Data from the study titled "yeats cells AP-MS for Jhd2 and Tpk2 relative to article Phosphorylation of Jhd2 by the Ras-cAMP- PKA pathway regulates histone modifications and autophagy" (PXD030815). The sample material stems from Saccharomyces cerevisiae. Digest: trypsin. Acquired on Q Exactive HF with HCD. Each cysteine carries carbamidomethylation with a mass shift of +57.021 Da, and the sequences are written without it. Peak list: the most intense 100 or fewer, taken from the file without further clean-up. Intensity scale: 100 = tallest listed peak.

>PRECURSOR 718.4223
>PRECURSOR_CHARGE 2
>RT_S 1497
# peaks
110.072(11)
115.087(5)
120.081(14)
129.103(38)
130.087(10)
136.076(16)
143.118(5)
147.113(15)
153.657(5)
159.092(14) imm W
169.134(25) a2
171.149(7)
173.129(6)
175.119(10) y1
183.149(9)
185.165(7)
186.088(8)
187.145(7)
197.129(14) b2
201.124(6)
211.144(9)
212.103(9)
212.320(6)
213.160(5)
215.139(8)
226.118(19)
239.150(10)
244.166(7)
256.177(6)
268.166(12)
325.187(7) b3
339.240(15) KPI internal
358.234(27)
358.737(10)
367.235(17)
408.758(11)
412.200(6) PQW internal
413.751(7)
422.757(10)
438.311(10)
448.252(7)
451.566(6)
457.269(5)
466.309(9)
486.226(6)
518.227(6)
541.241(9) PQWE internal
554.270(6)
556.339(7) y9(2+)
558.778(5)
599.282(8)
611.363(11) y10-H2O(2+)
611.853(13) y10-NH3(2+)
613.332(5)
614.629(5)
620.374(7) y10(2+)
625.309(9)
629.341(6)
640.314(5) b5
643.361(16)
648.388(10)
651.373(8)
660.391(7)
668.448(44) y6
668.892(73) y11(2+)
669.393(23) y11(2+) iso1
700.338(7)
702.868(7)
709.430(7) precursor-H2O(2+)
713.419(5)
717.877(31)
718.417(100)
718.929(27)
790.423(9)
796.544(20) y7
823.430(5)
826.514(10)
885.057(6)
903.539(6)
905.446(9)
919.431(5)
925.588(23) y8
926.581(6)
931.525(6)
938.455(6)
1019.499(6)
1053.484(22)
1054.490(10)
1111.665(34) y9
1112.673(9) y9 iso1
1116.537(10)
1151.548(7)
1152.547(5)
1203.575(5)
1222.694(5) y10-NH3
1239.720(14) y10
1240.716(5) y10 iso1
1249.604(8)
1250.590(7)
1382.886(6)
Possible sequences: {"VPQWEKPIIIGR": "very high"}
Modifications: none
Molecular formula: C68H110N18O16
Theoretical neutral mass: 1434.8347 Da
Precursor error: -3.3 ppm
Share of listed intensity explained: 33%
Backbone bonds with an ion: 7 of 11
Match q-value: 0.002
From protein: Isocitrate dehydrogenase [NADP] cytoplasmic (IDP2, P41939)
Location: 121-132
Taxon: Saccharomyces cerevisiae